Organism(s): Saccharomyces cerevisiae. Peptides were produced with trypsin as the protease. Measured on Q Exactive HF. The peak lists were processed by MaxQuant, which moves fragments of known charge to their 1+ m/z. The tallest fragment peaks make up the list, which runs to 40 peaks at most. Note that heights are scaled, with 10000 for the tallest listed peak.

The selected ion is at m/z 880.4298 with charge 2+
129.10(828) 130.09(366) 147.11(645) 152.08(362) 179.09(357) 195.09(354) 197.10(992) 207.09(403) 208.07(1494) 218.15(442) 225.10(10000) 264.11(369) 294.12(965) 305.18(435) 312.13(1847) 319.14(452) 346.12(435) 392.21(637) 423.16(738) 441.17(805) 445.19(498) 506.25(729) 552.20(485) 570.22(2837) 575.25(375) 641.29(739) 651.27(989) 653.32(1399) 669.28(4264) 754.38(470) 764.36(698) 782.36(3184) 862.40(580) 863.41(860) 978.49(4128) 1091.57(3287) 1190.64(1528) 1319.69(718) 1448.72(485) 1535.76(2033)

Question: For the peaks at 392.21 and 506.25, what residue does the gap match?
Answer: That is a gap of 114.04, so it matches asparagine (N) (residue mass 114.04).

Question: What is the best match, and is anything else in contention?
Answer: SHSEEVIVPEFNSSAK (confidence 0.98)

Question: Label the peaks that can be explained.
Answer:
| m/z | ion |
|---|---|
| 225.10 | b2 |
| 669.28 | b6 |
| 978.49 | b9 |
| 1091.57 | y10 |
| 782.36 | b7 |
| 570.22 | b5 |
| 1535.76 | y14 |
| 312.13 | b3 |
| 1190.64 | y11 |
| 653.32 | y6 |
| 197.10 | a2 |
| 651.27 | b6-H2O |
| 294.12 | b3-H2O |
| 863.41 | b8-H2O |
| 129.10 | y1-H2O |
| 441.17 | b4 |
| 641.29 | a6 |
| 423.16 | b4-H2O |
| 506.25 | y5 |
| 1319.69 | y12 |
| 764.36 | b7-H2O |
| 147.11 | y1 |
| 392.21 | y4 |
| 862.40 | y8-NH3 |
| 445.19 | int(SEEV) |
| 552.20 | b5-H2O |
| 1448.72 | y13 |
| 754.38 | a7 |
| 218.15 | y2 |
| 346.12 | int(SEE) |
| 305.18 | y3 |
| 207.09 | b2-H2O |
| 575.25 | int(PEFNS) |
| 130.09 | y1-NH3 |

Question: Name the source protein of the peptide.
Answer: Galactokinase (GAL1, P04385), residues 4 to 19.